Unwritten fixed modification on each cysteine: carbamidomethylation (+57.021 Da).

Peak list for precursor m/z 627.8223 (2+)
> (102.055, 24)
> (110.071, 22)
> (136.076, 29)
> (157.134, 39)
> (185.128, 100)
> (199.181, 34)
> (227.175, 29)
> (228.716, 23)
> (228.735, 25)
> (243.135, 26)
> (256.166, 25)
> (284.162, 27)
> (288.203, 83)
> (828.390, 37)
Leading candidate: IALEYFDDLR, probability 90%
PTMs: none; Bond coverage: 3 of 9; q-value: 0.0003; Protein match: sphinganine-1-phosphate aldolase (spl-3, Q966E7); Neutral mass: 1253.630 Da; Residues whose order the peaks leave open: I1-A2, L3-E4, Y5-D8, L9-R10
Matched peaks:
ion	m/z
y2 +LR	288.203
y6	828.390
b2 +IA	185.128
a2	157.134
internal-LE	243.135
Imm-E	102.055
Imm-Y	136.076

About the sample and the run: The sample originates from Caenorhabditis elegans. Enzyme: trypsin. Fragmentation: HCD; instrument: Q Exactive HF.